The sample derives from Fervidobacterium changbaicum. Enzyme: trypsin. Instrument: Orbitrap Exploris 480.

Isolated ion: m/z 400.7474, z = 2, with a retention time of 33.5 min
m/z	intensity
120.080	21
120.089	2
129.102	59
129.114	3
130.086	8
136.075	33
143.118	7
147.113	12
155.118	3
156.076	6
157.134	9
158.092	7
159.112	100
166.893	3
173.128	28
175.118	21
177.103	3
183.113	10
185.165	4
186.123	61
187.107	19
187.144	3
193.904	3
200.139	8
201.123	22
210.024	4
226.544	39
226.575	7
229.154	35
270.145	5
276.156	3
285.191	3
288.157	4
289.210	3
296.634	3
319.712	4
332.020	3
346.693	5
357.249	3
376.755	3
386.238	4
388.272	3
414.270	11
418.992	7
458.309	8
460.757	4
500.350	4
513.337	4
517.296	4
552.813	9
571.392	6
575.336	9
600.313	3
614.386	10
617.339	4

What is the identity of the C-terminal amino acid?
L/I = leucine or isoleucine.

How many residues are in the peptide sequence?
8 amino acid residues.

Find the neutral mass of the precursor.
Mass (neutral) 799.480 Da, computed as (m/z − 1.00728) × 2.

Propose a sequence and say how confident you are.
SVTVGKPL, probability 98%

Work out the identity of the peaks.
159.112 is a2, 187.107 is b2, 229.154 is y2, 270.145 is b3-H2O, 285.191 is internal-VGK, 288.157 is b3, 357.249 is y3, 386.238 is internal-TVGK, 414.270 is y4, 513.337 is y5, 614.386 is y6

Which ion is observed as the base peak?
Identity of m/z 159.112: a2 - the first 2 residues (SV), charge 1+, minus CO.

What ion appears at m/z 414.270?
The ion y4 accounts for m/z 414.270: the last 4 residues (GKPL), charge 1+.

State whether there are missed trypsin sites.
The peptide contains none.